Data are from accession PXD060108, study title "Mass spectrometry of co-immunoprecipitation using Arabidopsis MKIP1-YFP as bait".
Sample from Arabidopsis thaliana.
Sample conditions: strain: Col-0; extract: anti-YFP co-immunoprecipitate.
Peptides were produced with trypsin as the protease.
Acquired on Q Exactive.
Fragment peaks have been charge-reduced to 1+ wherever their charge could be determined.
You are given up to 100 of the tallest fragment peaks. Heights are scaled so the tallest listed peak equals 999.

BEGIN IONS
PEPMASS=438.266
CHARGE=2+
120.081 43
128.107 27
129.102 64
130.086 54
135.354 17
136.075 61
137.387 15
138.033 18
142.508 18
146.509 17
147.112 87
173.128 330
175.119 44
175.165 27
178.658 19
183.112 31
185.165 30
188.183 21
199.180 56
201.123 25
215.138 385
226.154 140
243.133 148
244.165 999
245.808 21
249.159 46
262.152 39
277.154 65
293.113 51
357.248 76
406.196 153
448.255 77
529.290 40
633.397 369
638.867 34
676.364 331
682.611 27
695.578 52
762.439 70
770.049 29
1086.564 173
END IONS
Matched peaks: 147.112: y(1); 244.165: y(2); 357.248: y(3); 633.397: y(5); 762.439: y(6); 243.133: b(2); 406.196: b(3); 129.102: y(1)-H2O; 130.086: y(1)-NH3; 226.154: y(2)-H2O; 215.138: a(2); 249.159: internal-YL-CO; 277.154: internal-YL; 293.113: internal-EY; 136.075: immonium Y
Sequence: LEYLIPK (firm)
Calculated mass: 874.5164 Da
Share of listed intensity explained: 64%
Bonds covered: 6 of 6
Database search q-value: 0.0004
Precursor neutral mass: 874.517 Da